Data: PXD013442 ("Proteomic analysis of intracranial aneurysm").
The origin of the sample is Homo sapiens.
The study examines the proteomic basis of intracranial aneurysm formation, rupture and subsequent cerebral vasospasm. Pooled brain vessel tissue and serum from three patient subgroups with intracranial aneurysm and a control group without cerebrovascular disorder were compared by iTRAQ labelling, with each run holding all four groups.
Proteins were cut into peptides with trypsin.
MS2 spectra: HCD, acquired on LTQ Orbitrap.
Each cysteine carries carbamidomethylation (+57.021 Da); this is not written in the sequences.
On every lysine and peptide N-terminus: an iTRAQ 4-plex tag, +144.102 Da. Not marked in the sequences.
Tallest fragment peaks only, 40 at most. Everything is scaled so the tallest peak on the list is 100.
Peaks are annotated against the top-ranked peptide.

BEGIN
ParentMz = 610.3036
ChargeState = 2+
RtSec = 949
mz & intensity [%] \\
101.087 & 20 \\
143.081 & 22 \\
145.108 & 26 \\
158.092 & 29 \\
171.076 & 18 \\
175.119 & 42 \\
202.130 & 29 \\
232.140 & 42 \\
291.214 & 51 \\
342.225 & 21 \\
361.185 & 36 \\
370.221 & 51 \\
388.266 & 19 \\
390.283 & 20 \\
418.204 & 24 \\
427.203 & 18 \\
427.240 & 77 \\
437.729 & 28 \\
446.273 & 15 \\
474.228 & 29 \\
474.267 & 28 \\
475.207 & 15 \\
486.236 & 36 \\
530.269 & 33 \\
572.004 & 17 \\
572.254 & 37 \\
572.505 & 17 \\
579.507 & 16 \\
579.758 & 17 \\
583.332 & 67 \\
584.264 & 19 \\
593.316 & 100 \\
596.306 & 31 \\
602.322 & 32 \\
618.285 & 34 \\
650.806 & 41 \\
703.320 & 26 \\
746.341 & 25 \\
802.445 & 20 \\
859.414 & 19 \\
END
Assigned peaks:
| m/z | ion |
|---|---|
| 175.119 | y1 +R |
| 418.204 | y3 +QD |
| 618.285 | y5 +AE |
| 746.341 | y6 +Q |
| 859.414 | y7 +I |
| 232.140 | b1 +S |
| 361.185 | b2 +E |
| 474.267 | b3 +I |
| 602.322 | b4 +Q |
| 158.092 | y1-NH3 |
| 446.273 | a3 |
| 145.108 | cleaved tag |
What it could be:
- SEIQAEQDR - 0.99
Mods: only the fixed ones; Chemical formula: C46[13C]3H82N15[15N]O20; Monoisotopic mass: 1218.5962 Da; Explained intensity: 28%; Bond coverage: 6 of 8; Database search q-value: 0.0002; From protein: MICOS complex subunit MIC60 (IMMT, Q16891); Protein positions: 458-466; Observed mass: 1218.593 Da; Stretches of unproven order: A5-E6, Q7-D8